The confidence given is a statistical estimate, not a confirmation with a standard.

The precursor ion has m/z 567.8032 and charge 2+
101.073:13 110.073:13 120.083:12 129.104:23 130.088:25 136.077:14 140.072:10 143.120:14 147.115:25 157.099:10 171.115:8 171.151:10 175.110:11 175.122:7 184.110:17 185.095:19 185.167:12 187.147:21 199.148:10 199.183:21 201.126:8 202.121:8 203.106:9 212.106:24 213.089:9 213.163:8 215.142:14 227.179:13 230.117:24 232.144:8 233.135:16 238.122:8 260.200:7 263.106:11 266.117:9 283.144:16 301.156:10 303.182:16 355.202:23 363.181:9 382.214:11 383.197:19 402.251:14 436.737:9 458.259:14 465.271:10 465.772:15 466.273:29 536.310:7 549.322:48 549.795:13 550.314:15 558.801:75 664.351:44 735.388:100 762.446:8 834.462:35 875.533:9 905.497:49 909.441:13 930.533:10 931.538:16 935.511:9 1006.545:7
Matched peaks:
175.122 y1
232.144 y2
303.182 y3
402.251 y4
549.322 y5
664.351 y6
735.388 y7
834.462 y8
905.497 y9
1006.545 y10
230.117 b2
301.156 b3
212.106 b2-18
213.089 b2-17
283.144 b3-18
382.214 b4-18
383.197 b4-17
101.073 a1
202.121 a2
558.801 precursor-18^2+
143.120 int(AV-28)
171.115 int(AV)
263.106 int(DF)
120.083 immonium F
Peptide: QTAVADFVAGR
Chance of being right: 90%
Calculated mass: 1133.5829 Da
Precursor error: +7.9 ppm
Explained intensity: 52%
Bonds covered: 10 of 10
From protein: DNA topoisomerase 4 subunit A (parC, A0AAW9JUK9)
Protein positions: 618-628
Order taken from the database: none

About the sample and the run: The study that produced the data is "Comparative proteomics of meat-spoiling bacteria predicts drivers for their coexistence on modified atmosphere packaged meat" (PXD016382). Recorded for this sample: material: bacterial cells; medium: meat simulation medium; time: exponential growth phase. Digestion: trypsin. Instrument = Q Exactive HF-X; fragmentation = HCD.